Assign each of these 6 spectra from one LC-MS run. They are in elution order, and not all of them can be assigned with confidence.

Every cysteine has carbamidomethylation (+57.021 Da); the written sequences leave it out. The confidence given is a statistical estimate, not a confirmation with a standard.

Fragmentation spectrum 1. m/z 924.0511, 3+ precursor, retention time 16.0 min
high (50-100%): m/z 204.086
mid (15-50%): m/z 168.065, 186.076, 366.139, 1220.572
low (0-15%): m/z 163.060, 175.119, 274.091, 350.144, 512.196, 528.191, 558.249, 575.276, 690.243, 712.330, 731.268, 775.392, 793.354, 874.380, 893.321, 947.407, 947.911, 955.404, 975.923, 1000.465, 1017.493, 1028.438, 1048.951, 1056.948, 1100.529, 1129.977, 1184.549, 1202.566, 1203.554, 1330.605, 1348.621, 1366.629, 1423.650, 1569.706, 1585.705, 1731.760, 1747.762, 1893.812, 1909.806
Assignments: 175.119: y(1) +R, 575.276: y(5), 775.392: y(7) +SL, 558.249: y(5)-NH3, 168.065: ox HexNAc-2H2O, 186.076: ox HexNAc-H2O, 204.086: ox HexNAc, 366.139: ox HexHexNAc, 512.196: ox HexHexNAcFuc, 528.191: ox Hex2HexNAc, 712.330: Y2^2+, 793.354: Y3^2+, 874.380: Y4^2+, 955.404: Y5^2+, 1017.493: Y0, 1220.572: Y1, 1366.629: Y1+Fuc, 1423.650: Y2, 1569.706: Y2+Fuc, 1585.705: Y3, 1747.762: Y4, 1909.806: Y5
Candidates:
- NQSLPSSER carrying about 1753 Da of N-glycan of unsettled composition, fairly high

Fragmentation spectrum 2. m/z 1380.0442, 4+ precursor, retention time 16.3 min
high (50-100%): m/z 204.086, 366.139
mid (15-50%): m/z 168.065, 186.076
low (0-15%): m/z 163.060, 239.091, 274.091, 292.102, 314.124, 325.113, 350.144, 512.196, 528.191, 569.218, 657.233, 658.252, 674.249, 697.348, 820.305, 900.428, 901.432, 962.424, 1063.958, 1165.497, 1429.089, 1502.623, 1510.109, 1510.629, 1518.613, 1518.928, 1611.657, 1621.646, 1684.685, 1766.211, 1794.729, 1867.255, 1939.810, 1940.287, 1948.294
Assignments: nothing assigned
Candidates: unknown

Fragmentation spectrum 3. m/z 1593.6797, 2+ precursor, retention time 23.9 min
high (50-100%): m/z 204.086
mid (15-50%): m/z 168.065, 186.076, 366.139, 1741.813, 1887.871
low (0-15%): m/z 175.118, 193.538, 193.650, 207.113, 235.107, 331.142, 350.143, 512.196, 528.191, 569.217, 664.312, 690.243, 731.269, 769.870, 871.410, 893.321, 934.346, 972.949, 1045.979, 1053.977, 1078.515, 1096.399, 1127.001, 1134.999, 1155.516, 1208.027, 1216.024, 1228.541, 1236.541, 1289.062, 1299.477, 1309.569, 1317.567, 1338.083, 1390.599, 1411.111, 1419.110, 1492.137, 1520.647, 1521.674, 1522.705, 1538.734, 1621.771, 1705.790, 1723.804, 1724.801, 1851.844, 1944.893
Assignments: 175.118: y(1) +R, 235.107: b(2) +AY, 664.312: b(6), 207.113: a(2), 168.065: ox HexNAc-2H2O, 186.076: ox HexNAc-H2O, 204.086: ox HexNAc, 366.139: ox HexHexNAc, 512.196: ox HexHexNAcFuc, 528.191: ox Hex2HexNAc, 769.870: Y0^2+, 871.410: Y1^2+, 972.949: Y2^2+, 1045.979: Y2+Fuc^2+, 1053.977: Y3^2+, 1134.999: Y4^2+, 1216.024: Y5^2+, 1538.734: Y0, 1741.813: Y1, 1887.871: Y1+Fuc, 1944.893: Y2, 331.142: CGI internal
Candidates:
- AYVCGIQNSVSAN(HexNAc5Hex3Fuc1)R, fairly high
PTMs: an N-glycan of composition HexNAc5Hex3Fuc1 on N13; Residues whose order the peaks leave open: A1-Y2, V3-I6, Q7-N13

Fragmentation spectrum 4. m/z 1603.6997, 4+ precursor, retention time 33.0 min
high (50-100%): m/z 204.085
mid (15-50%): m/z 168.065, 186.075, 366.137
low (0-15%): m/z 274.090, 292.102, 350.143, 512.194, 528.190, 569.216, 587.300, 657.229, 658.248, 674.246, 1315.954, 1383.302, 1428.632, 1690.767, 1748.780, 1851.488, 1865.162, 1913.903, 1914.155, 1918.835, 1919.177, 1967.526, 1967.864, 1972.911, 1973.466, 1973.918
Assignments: nothing assigned
Candidates: not identified

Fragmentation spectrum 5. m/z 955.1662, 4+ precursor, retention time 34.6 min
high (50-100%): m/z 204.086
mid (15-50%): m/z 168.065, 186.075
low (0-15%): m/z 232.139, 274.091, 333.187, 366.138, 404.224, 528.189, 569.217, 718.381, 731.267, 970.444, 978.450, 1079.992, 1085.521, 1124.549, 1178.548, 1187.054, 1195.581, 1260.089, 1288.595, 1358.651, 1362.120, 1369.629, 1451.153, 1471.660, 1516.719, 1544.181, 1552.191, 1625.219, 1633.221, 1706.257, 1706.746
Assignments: 232.139: y(2) +GR, 333.187: y(3) +T, 404.224: y(4) +A, 718.381: y(7) +SNL, 1124.549: y(10) +CFV, 1195.581: y(11) +A, 1358.651: y(12) +Y, 1516.719: y(14) +GT, 978.450: y(18)^2+, 1178.548: y(11)-NH3, 168.065: ox HexNAc-2H2O, 186.075: ox HexNAc-H2O, 204.086: ox HexNAc, 366.138: ox HexHexNAc, 528.189: ox Hex2HexNAc, 1085.521: Y0^2+, 1187.054: Y1^2+, 1260.089: Y1+Fuc^2+, 1288.595: Y2^2+, 1369.629: Y3^2+
Candidates:
- ITPNNN(HexNAc5Hex3Fuc1)GTYACFVSNLATGR, fairly high
PTMs: an N-glycan of composition HexNAc5Hex3Fuc1 on N6; Residues whose order the peaks leave open: I1-T2, P3-N6, G7-T8, C11-V13, S14-L16, G19-R20

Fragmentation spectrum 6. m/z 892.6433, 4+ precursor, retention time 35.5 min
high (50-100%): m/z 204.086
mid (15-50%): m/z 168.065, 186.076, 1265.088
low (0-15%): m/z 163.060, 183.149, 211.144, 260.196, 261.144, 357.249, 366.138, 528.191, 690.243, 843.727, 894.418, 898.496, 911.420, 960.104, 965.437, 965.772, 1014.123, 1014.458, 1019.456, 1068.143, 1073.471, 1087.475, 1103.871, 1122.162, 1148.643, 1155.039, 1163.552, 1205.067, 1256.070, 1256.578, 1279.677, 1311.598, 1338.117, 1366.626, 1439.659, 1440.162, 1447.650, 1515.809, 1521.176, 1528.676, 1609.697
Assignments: 260.196: y(2) +LK, 357.249: y(3) +P, 898.496: y(8), 1148.643: y(10) +HL, 1279.677: y(11) +M, 1515.809: y(13) +HV, 168.065: ox HexNAc-2H2O, 186.076: ox HexNAc-H2O, 204.086: ox HexNAc, 366.138: ox HexHexNAc, 528.191: ox Hex2HexNAc, 843.727: Y1^3+, 911.420: Y2^3+, 960.104: Y2+Fuc^3+, 965.437: Y3^3+, 1019.456: Y4^3+, 1073.471: Y5^3+, 1163.552: Y0^2+, 1265.088: Y1^2+, 1338.117: Y1+Fuc^2+, 1366.626: Y2^2+, 1439.659: Y2+Fuc^2+, 1447.650: Y3^2+, 1528.676: Y4^2+, 1609.697: Y5^2+, 183.149: PL-CO internal, 211.144: PL internal, 965.772: Y3^3+ M+1, 1440.162: Y2+Fuc^2+ M+1
Candidates:
- YGN(HexNAc3Hex3Fuc1)MTEDHVMHLLQNADPLK, fairly high
PTMs: an N-glycan of composition HexNAc3Hex3Fuc1 on N3; Residues whose order the peaks leave open: Y1-D7, H8-V9, H11-L12, L13-D17, L19-K20

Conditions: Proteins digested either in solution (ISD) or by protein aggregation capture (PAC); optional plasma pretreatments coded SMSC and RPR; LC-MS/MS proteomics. Digestion enzyme: trypsin. Acquired with HCD fragmentation.